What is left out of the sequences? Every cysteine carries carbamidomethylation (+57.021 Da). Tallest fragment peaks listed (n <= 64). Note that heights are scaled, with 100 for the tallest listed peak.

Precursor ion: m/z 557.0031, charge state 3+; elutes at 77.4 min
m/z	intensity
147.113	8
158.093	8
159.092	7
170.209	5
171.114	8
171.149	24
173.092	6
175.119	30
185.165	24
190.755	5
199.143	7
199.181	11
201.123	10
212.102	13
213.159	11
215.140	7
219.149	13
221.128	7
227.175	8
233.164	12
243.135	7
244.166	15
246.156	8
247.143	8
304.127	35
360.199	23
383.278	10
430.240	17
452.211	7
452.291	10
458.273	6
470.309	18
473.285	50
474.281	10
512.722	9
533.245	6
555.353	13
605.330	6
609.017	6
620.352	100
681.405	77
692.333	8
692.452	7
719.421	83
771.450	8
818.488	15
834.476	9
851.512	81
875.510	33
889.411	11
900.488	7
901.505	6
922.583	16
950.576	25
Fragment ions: 158.093 is y1-NH3; 171.114 is internal LG; 171.149 is internal VV-CO; 175.119 is y1; 199.143 is internal VV; 199.181 is internal LI-CO; 201.123 is internal IS; 212.102 is internal PN; 219.149 is internal VF-CO; 227.175 is internal LI; 246.156 is y2; 247.143 is internal VF; 360.199 is y3; 383.278 is b3; 470.309 is b4; 473.285 is y4; 620.352 is y5; 681.405 is b6; 719.421 is y6; 818.488 is y7; 834.476 is b8-NH3; 851.512 is b8; 875.510 is y8; 922.583 is a9; 950.576 is b9
Peptide matches:
1. RLISPNLGVVFLNAR: 99%
Matched intensity: 71%
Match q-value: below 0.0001
Protein's organism: Bos taurus
Measured neutral mass: 1667.987 Da
Order not fixed by the main ion series: R1-I3, P5-N6

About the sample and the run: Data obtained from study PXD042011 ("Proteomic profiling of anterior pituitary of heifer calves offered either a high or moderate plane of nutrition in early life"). The biological material was derived from Bos taurus. Sample conditions: material: anterior pituitary; time: 21 weeks of age. For digestion, trypsin was used. Spectra were acquired by HCD fragmentation; the instrument was Q Exactive HF.